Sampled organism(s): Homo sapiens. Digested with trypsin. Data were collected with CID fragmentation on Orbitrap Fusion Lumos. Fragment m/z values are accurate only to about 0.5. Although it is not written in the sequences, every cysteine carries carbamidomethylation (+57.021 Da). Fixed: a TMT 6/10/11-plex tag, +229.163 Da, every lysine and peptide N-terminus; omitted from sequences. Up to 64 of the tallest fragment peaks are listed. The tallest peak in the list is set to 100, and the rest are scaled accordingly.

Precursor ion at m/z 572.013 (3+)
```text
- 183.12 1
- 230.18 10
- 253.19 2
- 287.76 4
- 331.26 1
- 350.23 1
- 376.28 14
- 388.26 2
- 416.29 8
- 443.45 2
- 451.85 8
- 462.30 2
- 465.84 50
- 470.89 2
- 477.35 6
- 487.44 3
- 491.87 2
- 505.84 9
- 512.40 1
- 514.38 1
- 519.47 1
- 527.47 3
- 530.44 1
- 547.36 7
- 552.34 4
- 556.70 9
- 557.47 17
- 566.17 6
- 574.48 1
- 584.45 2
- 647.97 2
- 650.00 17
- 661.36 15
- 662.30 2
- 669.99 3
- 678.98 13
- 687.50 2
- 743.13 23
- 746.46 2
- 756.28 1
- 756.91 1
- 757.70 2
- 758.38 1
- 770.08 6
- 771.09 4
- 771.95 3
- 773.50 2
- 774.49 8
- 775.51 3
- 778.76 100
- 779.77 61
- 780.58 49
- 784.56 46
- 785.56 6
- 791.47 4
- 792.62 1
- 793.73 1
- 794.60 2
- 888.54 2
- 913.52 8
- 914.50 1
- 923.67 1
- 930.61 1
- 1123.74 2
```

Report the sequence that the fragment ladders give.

The precursor has m/z 572.013 and charge 3+, which gives a neutral mass of 1713.017 Da.

We read the y series from the C-terminus, starting from water plus a proton (19.018):
y1 376.28: +357.26 = K(+229.16)
y2 477.35: +101.07 = T
y4 687.50: +210.15 = a gap that may be L/I + P (this step gives no order)
y5 784.56: +97.06 = P
What remains between the final y ion and the whole peptide (MH+)? 929.46 = residues left unassigned

Here is the b series, read from the N-terminus and starting from a proton (1.007):
b1 416.29: +415.28 = W with the terminal +229.16
b2 547.36: +131.07 = M
b3 661.36: +114.00 = N
b4 774.49: +113.13 = L/I

Given the precursor mass, the b ion at 774.49 and the y ion at 784.56 break bonds that are 155.98 apart: R

Combined: WMNLRP(210.15 Da)TK. These steps give only the mass of each gap. L is written for L/I.

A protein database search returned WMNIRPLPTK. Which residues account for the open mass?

- LP: calculated 210.137, observed 210.15
The whole peptide comes to 1713.017 Da, against 1713.017 measured.

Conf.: 99%
Annotation:
b5^2	465.84
y5	784.56
y9^2	650.00
y3-NH3	557.47
b3	661.36
y1	376.28
b5-NH3	913.52
b4	774.49
b1	416.29
b2	547.36
p-H2O^3	566.17
y2	477.35
y5 M+1	785.56
y3^2	287.76
b9^2	669.99
b4 M+1	775.51
y7^2	527.47
y4	687.50
y6^2	470.89
y8^2	584.45
a1	388.26
b3 M+1	662.30
b5-NH3 M+1	914.50